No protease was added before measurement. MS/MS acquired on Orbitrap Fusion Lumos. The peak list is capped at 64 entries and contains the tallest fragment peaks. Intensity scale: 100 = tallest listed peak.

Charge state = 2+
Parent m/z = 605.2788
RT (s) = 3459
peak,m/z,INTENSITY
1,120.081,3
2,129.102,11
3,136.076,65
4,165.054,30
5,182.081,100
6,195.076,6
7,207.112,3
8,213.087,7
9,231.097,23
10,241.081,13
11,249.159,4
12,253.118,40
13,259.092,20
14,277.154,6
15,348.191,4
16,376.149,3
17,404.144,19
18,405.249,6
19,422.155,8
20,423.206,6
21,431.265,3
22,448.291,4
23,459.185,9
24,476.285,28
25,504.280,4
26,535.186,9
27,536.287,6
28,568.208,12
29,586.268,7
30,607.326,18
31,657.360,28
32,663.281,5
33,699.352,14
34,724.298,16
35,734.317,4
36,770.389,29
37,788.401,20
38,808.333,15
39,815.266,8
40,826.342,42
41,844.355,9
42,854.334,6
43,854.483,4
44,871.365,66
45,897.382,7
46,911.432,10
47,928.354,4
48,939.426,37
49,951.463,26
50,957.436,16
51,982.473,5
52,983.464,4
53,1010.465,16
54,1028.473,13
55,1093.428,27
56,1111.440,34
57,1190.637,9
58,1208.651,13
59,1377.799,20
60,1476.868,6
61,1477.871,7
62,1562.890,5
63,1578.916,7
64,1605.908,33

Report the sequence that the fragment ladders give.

Precursor (2+) at m/z 605.2788: neutral mass 1208.543 Da.

y series from the C-terminal end, starting value H2O + H+ (19.018):
y1 182.081: +163.063 = Y
y2 253.118: +71.037 = A
y? 657.360: +404.242 = unidentified residues
y? 788.401: +131.041 = M
y? 951.463: +163.062 = Y
How far from the last y ion to MH+? 258.09 = maybe E + E

b-ion ladder, read starting at the N-terminus, from a single proton (1.007):
b2 259.092: +258.085 = maybe E + E
b3 422.155: +163.063 = Y
b? 844.355: +422.200 = unidentified residues
b? 957.436: +113.081 = L/I
b? 1028.473: +71.037 = A
Last b ion to MH+ minus water: 163.07 = Y

The complement of y 657.360 lies 291.16 from b 844.355: possibly K + Y

So far the sequence reads {258.085}YM{291.16}LAY, with masses in place of the unread parts. L stands for leucine or isoleucine, which have the same mass.

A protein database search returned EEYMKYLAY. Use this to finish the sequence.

EE weighs 258.085, for the gap of 258.085.
KY weighs 291.158, for the gap of 291.16.
Peptide mass: 1208.542 Da (calculated).

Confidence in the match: high
Marked peaks: y1+ at 182.081, y2+ at 253.118, y5+ at 657.360, y6+ at 788.401, y7+ at 951.463, b2+ at 259.092, b3+ at 422.155, b6+ at 844.355, b7+ at 957.436, b8+ at 1028.473, y3-H2O+ at 348.191, b2-H2O+ at 241.081, b3-H2O+ at 404.144, b4-H2O+ at 535.186, b5-H2O+ at 663.281, b6-H2O+ at 826.342, b7-H2O+ at 939.426, b8-H2O+ at 1010.465, a2+ at 231.097, YL-CO internal at 249.159, YL internal at 277.154, KYL internal at 405.249, YMK internal at 423.206, KYLA internal at 476.285, MKYL internal at 536.287, YMKY internal at 586.268, imm. Y at 136.076